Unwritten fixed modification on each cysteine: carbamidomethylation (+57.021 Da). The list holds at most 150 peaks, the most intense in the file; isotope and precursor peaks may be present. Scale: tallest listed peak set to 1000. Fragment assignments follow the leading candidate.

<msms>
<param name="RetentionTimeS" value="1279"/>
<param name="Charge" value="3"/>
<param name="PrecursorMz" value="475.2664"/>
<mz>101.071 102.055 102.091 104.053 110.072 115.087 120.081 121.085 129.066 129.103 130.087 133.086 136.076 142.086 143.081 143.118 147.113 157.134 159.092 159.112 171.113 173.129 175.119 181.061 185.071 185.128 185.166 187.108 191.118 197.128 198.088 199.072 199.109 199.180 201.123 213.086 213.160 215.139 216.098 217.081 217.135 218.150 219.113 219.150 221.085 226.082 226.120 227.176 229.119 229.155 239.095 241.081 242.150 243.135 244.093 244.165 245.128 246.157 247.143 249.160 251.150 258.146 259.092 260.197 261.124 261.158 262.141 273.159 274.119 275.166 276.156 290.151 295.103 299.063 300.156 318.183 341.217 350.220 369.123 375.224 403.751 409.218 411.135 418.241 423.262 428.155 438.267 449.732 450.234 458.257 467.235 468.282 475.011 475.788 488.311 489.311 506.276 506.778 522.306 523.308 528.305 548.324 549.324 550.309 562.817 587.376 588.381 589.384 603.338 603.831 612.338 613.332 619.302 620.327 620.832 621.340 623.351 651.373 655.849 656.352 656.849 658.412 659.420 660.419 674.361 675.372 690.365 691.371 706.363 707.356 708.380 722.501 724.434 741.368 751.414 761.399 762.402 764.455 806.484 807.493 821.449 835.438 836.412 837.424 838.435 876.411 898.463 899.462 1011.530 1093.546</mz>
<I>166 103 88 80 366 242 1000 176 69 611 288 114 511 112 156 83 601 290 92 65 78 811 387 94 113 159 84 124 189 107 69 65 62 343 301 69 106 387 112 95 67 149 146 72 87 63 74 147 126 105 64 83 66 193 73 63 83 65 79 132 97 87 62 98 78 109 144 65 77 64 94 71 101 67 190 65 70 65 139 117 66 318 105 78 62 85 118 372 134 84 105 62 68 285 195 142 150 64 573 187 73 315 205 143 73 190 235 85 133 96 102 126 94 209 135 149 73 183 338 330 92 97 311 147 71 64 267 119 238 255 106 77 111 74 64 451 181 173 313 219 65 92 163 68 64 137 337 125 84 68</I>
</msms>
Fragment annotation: 147.113 (y1) | 218.150 (y2) | 690.365 (y6) | 761.399 (y7) | 898.463 (y8) | 449.732 (y8^2) | 1011.530 (y9) | 506.276 (y9^2) | 562.817 (y10^2) | 620.327 (y11^2) | 655.849 (y12^2) | 185.128 (b2) | 300.156 (b3) | 1093.546 (b10) | 603.831 (b11^2) | 129.103 (y1-H2O) | 130.087 (y1-NH3) | 201.123 (y2-NH3) | 157.134 (a2) | 101.071 (Q immonium) | 110.072 (H immonium) | 450.234 (y8^2+i) | 506.778 (y9^2+i) | 620.832 (y11^2+i) | 656.352 (y12^2+i) | 656.849 (y12^2+2i) | 691.371 (y6+i) | 762.402 (y7+i) | 899.462 (y8+i)
Peptide: IADILHAACQLAK
Conf.: good
Modified residues: only the fixed ones; Precursor mass error: +8.5 ppm; Matched intensity: 28%; Bonds covered: 10 of 12; Organism: Vibrio cholerae; Neutral mass: 1422.777 Da; Residues the ladder does not order: A8-Q10

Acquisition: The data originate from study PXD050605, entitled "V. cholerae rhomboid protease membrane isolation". The sample was prepared from Vibrio cholerae O1 biovar El Tor str. N16961. Sample conditions: strain: N16961; material: membrane fraction; fraction: gel band 10. Enzymatic digestion was performed using trypsin. The data come from Orbitrap Fusion Lumos.